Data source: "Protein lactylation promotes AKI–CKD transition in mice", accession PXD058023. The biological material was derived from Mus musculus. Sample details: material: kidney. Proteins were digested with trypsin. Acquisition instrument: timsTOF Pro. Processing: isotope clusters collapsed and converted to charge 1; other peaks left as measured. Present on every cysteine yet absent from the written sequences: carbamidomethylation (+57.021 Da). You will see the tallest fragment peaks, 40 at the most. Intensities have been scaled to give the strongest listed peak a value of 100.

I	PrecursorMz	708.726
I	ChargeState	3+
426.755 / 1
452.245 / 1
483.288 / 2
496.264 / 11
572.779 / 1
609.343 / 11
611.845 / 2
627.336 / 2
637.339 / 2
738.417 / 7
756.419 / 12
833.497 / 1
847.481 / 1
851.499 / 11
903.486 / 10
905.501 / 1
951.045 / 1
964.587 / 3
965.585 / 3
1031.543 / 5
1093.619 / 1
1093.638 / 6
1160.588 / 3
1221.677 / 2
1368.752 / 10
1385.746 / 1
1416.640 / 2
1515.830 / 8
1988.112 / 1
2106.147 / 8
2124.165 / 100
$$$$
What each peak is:
m/z 496.26: y4
m/z 609.34: y5
m/z 756.42: y6
m/z 903.49: y7
m/z 452.25: y7^2
m/z 1031.54: y8
m/z 1160.59: y9
m/z 637.34: y10^2
m/z 738.42: b6
m/z 851.50: b7
m/z 964.59: b8
m/z 1093.62: b9
m/z 1221.68: b10
m/z 1368.75: b11
m/z 1515.83: b12
m/z 833.50: b7-18
m/z 2124.17: p
m/z 965.59: b8 M+1
Shortlist:
1. HSK[+86.0368]SVLLLEQFFLPHSR (likely)
Measured neutral mass: 2123.156 Da